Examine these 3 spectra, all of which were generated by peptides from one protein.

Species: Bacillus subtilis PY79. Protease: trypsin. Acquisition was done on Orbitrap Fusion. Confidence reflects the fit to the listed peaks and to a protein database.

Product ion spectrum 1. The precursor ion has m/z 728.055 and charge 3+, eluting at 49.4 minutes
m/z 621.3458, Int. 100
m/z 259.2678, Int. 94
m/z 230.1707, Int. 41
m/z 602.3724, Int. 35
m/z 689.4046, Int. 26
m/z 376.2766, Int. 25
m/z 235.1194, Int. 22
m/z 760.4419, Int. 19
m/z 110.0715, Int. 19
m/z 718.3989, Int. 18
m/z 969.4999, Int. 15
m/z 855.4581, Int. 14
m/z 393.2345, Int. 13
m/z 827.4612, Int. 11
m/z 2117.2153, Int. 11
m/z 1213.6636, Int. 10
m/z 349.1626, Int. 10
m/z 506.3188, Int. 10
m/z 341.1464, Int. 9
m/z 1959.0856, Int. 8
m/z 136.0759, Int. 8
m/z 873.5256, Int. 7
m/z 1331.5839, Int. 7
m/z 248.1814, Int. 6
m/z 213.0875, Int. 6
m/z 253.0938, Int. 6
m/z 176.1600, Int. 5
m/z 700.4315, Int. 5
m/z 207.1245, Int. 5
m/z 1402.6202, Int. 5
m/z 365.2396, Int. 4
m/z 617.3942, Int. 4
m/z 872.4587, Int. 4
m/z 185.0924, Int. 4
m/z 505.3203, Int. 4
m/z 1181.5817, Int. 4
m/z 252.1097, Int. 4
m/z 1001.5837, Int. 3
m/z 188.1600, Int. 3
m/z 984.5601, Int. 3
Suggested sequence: [TMT6plex]-YIDPHNPDQLASPEK[TMT6plex]
Chance of being right: 99%
Peak labels:
m/z 621.3458, Int. 100 b3
m/z 259.2678, Int. 94 ?
m/z 230.1707, Int. 41 intact tag
m/z 602.3724, Int. 35 y3
m/z 689.4046, Int. 26 y4
m/z 376.2766, Int. 25 y1
m/z 235.1194, Int. 22 internal-PH
m/z 760.4419, Int. 19 y5
m/z 110.0715, Int. 19 immonium H
m/z 718.3989, Int. 18 b4
m/z 969.4999, Int. 15 b6
m/z 855.4581, Int. 14 b5
m/z 393.2345, Int. 13 b1
m/z 827.4612, Int. 11 a5
m/z 2117.2153, Int. 11 ?
m/z 1213.6636, Int. 10 y9
m/z 349.1626, Int. 10 internal-PHN
m/z 506.3188, Int. 10 b2
m/z 341.1464, Int. 9 internal-PDQ
m/z 1959.0856, Int. 8 ?
m/z 136.0759, Int. 8 immonium Y
m/z 873.5256, Int. 7 y6
m/z 1331.5839, Int. 7 ?
m/z 248.1814, Int. 6 ?
m/z 213.0875, Int. 6 internal-DP
m/z 253.0938, Int. 6 ?
m/z 176.1600, Int. 5 ?
m/z 700.4315, Int. 5 ?
m/z 207.1245, Int. 5 internal-PH-CO
m/z 1402.6202, Int. 5 ?
m/z 365.2396, Int. 4 a1
m/z 617.3942, Int. 4 ?
m/z 872.4587, Int. 4 ?
m/z 185.0924, Int. 4 internal-SP
m/z 505.3203, Int. 4 y2
m/z 1181.5817, Int. 4 b8
m/z 252.1097, Int. 4 internal-HN
m/z 1001.5837, Int. 3 y7
m/z 188.1600, Int. 3 ?
m/z 984.5601, Int. 3 y7-NH3

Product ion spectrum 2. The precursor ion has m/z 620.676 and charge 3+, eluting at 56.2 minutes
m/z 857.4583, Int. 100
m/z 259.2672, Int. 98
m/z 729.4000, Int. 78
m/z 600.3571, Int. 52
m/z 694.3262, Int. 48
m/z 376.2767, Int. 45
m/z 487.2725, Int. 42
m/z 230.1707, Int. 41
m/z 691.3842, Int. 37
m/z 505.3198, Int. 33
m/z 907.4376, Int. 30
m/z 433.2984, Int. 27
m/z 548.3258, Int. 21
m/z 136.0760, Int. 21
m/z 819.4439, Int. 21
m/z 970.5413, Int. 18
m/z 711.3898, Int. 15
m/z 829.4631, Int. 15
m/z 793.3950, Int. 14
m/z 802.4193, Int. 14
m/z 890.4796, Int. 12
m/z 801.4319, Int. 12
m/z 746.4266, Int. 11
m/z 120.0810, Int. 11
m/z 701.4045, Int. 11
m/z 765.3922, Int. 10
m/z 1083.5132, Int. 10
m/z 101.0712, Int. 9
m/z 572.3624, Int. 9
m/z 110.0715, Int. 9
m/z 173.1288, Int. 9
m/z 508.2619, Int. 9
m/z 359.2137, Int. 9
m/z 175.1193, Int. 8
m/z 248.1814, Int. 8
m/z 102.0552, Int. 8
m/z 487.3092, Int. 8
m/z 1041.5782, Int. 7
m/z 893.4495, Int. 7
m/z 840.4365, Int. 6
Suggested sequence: [TMT6plex]-EQLEQLAQADEK[TMT6plex]
Chance of being right: 99%
Peak labels:
m/z 857.4583, Int. 100 b5
m/z 259.2672, Int. 98 ?
m/z 729.4000, Int. 78 b4
m/z 600.3571, Int. 52 b3
m/z 694.3262, Int. 48 ?
m/z 376.2767, Int. 45 y1
m/z 487.2725, Int. 42 b2
m/z 230.1707, Int. 41 intact tag
m/z 691.3842, Int. 37 y4
m/z 505.3198, Int. 33 y2
m/z 907.4376, Int. 30 ?
m/z 433.2984, Int. 27 ?
m/z 548.3258, Int. 21 ?
m/z 136.0760, Int. 21 ?
m/z 819.4439, Int. 21 y5
m/z 970.5413, Int. 18 b6
m/z 711.3898, Int. 15 b4-H2O
m/z 829.4631, Int. 15 a5
m/z 793.3950, Int. 14 ?
m/z 802.4193, Int. 14 y5-NH3
m/z 890.4796, Int. 12 y6
m/z 801.4319, Int. 12 y5-H2O
m/z 746.4266, Int. 11 ?
m/z 120.0810, Int. 11 ?
m/z 701.4045, Int. 11 a4
m/z 765.3922, Int. 10 ?
m/z 1083.5132, Int. 10 ?
m/z 101.0712, Int. 9 immonium Q
m/z 572.3624, Int. 9 a3
m/z 110.0715, Int. 9 ?
m/z 173.1288, Int. 9 ?
m/z 508.2619, Int. 9 ?
m/z 359.2137, Int. 9 b1
m/z 175.1193, Int. 8 ?
m/z 248.1814, Int. 8 ?
m/z 102.0552, Int. 8 immonium E
m/z 487.3092, Int. 8 y2-H2O
m/z 1041.5782, Int. 7 b7
m/z 893.4495, Int. 7 ?
m/z 840.4365, Int. 6 b5-NH3

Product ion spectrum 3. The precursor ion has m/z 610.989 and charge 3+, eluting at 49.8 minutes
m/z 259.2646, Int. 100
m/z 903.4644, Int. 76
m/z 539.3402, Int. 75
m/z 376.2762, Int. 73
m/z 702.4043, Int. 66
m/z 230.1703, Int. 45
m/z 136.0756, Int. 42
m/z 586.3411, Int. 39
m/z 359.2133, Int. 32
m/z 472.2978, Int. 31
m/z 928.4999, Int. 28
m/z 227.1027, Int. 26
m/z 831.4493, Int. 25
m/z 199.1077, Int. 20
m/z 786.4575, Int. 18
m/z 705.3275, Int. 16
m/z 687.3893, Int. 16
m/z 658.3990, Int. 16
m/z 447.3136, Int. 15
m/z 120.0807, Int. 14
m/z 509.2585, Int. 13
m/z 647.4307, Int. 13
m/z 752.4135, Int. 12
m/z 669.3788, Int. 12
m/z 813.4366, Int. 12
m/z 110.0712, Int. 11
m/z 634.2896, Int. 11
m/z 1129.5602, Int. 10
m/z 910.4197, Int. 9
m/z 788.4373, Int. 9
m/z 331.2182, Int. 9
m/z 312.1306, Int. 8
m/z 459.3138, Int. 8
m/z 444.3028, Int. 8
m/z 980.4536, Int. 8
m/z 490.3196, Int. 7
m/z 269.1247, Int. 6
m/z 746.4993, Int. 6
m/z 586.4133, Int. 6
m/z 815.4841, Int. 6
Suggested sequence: [TMT6plex]-EINTTDPEYYK[TMT6plex]
Chance of being right: 99%
Peak labels:
m/z 259.2646, Int. 100 ?
m/z 903.4644, Int. 76 b6
m/z 539.3402, Int. 75 y2
m/z 376.2762, Int. 73 y1
m/z 702.4043, Int. 66 y3
m/z 230.1703, Int. 45 intact tag
m/z 136.0756, Int. 42 immonium Y
m/z 586.3411, Int. 39 b3
m/z 359.2133, Int. 32 b1
m/z 472.2978, Int. 31 b2
m/z 928.4999, Int. 28 y5
m/z 227.1027, Int. 26 internal-PE
m/z 831.4493, Int. 25 y4
m/z 199.1077, Int. 20 internal-PE-CO
m/z 786.4575, Int. 18 ?
m/z 705.3275, Int. 16 ?
m/z 687.3893, Int. 16 b4
m/z 658.3990, Int. 16 ?
m/z 447.3136, Int. 15 ?
m/z 120.0807, Int. 14 ?
m/z 509.2585, Int. 13 ?
m/z 647.4307, Int. 13 ?
m/z 752.4135, Int. 12 ?
m/z 669.3788, Int. 12 b4-H2O
m/z 813.4366, Int. 12 y4-H2O
m/z 110.0712, Int. 11 ?
m/z 634.2896, Int. 11 ?
m/z 1129.5602, Int. 10 b8
m/z 910.4197, Int. 9 ?
m/z 788.4373, Int. 9 b5
m/z 331.2182, Int. 9 a1
m/z 312.1306, Int. 8 ?
m/z 459.3138, Int. 8 ?
m/z 444.3028, Int. 8 a2
m/z 980.4536, Int. 8 ?
m/z 490.3196, Int. 7 ?
m/z 269.1247, Int. 6 ?
m/z 746.4993, Int. 6 ?
m/z 586.4133, Int. 6 ?
m/z 815.4841, Int. 6 ?

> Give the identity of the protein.
Leucine--tRNA ligase (leuS, P36430).

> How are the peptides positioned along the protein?
EINTTDPEYYK (123-133), YIDPHNPDQLASPEK (503-517), EQLEQLAQADEK (767-778).

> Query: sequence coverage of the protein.
Covered residues: 38/804 (5%).